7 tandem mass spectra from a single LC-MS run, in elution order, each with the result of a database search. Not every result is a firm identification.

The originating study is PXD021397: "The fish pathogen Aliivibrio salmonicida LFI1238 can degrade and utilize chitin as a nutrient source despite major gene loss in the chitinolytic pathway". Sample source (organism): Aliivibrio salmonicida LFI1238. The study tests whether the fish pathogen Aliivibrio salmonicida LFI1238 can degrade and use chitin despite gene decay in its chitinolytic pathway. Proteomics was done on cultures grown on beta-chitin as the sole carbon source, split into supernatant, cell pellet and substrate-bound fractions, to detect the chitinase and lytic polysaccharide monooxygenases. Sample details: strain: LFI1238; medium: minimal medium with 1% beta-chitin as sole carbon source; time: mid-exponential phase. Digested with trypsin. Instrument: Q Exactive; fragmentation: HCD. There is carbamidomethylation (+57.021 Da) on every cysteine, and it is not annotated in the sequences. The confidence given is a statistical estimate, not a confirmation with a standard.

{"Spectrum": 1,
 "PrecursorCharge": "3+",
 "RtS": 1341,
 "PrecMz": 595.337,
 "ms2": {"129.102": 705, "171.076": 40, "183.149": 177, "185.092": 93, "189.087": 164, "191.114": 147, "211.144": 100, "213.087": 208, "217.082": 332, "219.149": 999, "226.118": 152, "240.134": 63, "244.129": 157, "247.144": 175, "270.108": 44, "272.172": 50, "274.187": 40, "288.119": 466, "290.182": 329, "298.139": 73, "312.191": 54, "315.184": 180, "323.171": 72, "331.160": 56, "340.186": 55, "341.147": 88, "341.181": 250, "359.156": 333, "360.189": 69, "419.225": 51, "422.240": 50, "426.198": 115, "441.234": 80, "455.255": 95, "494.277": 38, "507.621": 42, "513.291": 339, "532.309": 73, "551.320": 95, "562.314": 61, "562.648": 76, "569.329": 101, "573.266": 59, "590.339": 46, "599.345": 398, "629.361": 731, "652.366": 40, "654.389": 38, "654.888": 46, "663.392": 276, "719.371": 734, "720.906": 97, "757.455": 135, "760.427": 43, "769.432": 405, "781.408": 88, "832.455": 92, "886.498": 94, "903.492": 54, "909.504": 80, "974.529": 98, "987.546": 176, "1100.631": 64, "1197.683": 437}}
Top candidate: unassigned
Seems to contain ions of: SEAAIPAEQFK [z=2] - 217.08 b2, 288.12 b3, 359.16 b4, 422.24 y3, 719.37 y6, 832.46 y7, 903.49 y8, 974.53 y9

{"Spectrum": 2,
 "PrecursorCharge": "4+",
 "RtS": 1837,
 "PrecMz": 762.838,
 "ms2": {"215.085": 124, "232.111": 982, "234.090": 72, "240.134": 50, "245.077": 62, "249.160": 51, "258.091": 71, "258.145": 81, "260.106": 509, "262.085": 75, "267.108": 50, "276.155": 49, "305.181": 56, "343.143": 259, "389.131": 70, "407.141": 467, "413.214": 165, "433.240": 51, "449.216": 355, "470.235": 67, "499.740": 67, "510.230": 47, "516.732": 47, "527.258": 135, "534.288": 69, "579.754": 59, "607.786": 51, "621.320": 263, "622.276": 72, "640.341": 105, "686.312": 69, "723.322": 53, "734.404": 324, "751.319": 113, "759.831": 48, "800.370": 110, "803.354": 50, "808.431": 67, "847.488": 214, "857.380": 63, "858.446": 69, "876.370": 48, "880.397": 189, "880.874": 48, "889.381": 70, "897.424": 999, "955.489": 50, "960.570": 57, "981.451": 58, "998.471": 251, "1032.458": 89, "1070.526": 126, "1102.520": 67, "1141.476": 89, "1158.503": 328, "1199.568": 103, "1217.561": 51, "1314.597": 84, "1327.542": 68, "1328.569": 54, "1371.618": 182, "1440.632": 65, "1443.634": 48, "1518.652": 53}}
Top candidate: CVM[+15.9949]PDTRPGIAFDENGICTPCLNHEK with an M+1 precursor, 0.90
Elemental formula: C126H199N37O43S4
Explained intensity: 68%
Residues the ladder does not order: C1-V2, P4-R7, P8-A11, F12-E14, N15-I17, E25-K26
Fragment assignments: 232.11 a2, 234.09 int. CT-28, 245.08 int. DE, 258.09 int. PC, 258.15 y2-18, 260.11 b2, 262.09 int. CT, 267.11 int. HE, 276.16 y2, 343.14 b3-64, 389.13 b3-18, 407.14 b3, 413.21 y3, 449.22 y7(2+), 470.24 int. PDTR, 499.74 y8(2+), 510.23 y4-17, 527.26 y4, 579.75 y9(2+), 607.79 b11(2+), 622.28 int. PCLNH, 640.34 y5, 751.32 int. PCLNHE, 800.37 y6, 803.35 b14(2+), 876.37 b7, 880.40 y7-17, 897.42 y7, 981.45 y8-17, 998.47 y8, 1141.48 y9-17, 1158.50 y9

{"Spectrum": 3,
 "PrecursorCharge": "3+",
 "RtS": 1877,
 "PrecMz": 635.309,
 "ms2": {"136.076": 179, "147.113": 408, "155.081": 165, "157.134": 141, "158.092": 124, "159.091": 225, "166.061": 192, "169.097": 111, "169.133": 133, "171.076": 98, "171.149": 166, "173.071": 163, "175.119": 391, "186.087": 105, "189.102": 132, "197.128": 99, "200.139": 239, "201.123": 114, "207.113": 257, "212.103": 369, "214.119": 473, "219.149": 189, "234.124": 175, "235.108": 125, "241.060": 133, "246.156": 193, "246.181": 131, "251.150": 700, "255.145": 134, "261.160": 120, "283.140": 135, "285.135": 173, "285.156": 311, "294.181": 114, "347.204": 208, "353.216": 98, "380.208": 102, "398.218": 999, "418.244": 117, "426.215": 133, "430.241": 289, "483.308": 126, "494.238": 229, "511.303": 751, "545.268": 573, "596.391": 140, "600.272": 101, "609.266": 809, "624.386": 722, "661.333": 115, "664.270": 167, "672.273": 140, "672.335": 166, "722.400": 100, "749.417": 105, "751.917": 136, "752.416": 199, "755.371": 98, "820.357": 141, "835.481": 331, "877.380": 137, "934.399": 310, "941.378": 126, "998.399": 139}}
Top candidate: no confident match

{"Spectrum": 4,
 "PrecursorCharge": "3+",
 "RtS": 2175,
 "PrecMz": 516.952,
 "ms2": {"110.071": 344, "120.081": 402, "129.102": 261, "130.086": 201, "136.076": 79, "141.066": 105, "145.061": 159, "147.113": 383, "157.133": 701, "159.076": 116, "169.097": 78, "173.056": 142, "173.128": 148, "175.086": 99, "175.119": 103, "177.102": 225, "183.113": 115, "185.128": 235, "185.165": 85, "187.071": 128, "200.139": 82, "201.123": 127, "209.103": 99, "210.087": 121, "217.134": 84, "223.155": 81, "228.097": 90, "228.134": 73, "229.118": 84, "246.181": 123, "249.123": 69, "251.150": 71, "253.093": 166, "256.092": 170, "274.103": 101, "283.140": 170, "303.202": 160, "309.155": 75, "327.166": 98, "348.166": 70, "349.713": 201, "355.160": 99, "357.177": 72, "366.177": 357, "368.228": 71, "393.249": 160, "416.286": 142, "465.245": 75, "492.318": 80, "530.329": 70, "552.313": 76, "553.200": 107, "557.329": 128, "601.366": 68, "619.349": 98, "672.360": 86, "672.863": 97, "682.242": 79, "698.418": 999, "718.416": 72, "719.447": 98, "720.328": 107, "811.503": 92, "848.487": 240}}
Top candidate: unassigned

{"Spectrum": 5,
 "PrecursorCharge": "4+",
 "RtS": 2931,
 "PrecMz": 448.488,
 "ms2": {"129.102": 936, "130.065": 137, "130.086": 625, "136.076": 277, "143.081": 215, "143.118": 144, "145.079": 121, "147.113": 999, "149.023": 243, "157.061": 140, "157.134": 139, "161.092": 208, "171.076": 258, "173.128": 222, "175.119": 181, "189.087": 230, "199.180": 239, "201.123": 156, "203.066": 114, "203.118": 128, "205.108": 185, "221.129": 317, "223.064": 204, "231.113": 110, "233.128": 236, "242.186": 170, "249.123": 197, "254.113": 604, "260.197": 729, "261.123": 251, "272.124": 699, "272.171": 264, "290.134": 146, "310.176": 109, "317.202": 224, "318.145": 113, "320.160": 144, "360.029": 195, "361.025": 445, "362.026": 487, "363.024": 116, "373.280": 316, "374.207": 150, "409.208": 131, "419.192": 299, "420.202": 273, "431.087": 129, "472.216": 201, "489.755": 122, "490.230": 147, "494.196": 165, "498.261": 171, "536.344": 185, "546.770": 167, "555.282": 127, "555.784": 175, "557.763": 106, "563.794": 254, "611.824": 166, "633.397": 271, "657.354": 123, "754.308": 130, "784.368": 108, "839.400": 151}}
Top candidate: no confident match

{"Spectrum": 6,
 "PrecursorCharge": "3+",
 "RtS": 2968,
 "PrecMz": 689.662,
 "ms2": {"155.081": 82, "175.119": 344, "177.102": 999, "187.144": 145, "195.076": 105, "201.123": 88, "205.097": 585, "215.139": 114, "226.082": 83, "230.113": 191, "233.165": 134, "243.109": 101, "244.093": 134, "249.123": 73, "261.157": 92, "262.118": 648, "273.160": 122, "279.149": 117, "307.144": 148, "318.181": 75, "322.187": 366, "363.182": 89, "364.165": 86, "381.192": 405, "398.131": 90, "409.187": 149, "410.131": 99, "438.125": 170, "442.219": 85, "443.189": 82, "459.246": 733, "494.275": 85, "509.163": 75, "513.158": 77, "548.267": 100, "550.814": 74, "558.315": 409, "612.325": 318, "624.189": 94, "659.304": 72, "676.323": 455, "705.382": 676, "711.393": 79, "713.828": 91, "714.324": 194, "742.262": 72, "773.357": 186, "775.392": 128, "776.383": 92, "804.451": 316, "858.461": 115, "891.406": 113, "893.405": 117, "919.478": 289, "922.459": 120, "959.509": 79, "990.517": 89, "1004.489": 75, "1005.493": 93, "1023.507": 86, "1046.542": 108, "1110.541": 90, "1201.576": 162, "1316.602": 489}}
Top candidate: none found
Seems to contain ions of: VGLSTFVPWAM[+15.9949]R [z=2] - 175.12 y1, 676.32 y5, 775.39 y6, 922.46 y7, 1023.51 y8, 1110.54 y9

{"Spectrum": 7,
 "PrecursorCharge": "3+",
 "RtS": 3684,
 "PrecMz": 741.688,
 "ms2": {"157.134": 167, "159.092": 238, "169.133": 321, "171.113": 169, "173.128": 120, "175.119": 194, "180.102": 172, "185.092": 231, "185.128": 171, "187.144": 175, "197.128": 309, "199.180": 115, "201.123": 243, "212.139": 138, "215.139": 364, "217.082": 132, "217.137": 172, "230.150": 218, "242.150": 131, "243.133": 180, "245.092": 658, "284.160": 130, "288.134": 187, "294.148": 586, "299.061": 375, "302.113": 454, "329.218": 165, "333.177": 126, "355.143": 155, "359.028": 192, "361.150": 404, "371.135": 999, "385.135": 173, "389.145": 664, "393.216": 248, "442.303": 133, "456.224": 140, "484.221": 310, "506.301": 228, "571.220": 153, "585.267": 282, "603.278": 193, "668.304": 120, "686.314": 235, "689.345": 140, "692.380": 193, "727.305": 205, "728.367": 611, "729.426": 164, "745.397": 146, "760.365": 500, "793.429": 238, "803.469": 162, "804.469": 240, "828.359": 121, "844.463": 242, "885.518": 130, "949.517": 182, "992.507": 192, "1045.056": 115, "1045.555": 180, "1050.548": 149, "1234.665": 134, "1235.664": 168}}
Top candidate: no peptide assigned